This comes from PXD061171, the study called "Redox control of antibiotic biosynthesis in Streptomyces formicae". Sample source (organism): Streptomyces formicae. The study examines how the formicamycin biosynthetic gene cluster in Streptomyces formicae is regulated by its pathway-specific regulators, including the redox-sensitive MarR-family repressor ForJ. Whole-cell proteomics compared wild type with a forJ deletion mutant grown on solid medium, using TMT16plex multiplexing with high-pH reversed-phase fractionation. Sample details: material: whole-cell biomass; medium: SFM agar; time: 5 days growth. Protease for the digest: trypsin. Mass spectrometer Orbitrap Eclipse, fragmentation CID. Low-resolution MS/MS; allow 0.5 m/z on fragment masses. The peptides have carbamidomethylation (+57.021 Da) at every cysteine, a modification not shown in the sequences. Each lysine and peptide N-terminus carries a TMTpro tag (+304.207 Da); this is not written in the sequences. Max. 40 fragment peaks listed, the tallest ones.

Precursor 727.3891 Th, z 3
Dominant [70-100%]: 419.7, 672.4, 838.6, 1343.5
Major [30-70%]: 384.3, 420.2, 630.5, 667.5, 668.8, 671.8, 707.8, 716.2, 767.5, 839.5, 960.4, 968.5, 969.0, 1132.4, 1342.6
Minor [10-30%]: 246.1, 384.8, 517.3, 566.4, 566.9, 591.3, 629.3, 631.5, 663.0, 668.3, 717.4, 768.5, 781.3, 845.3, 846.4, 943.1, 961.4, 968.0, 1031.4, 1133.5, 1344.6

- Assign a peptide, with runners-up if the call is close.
  - VLLHAPLTADEPEEDAR: 99%

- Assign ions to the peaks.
  * 838.6 = b5
* 419.7 = b5++
* 630.5 = b3
* 968.5 = b15++
* 384.3 = b4++
* 1342.6 = y12
* 839.5 = b5 13C
* 671.8 = y12++
* 668.8 = b10++
* 716.2 = y6
* 707.8 = y13++
* 767.5 = b4
* 1132.4 = y10
* 960.4 = y8
* 631.5 = b3 13C
* 845.3 = y7
* 1031.4 = y9
* 781.3 = b12++
* 663.0 = y12-H2O++
* 566.9 = y10++
* 566.4 = b8-H2O++
* 717.4 = y6 13C
* 517.3 = b2
* 961.4 = y8 13C
* 246.1 = y2
* 846.4 = y7 13C

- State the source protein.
  Membrane protein (KY5_0393, A0A291Q105), residues 428 to 444.

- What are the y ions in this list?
  y2, y6, y7, y8, y9, y10, y12 and y13.

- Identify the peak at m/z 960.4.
  m/z 960.4 is identified as y8, representing the last 8 residues (DEPEEDAR), charge 1+.

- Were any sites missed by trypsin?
  Zero missed sites.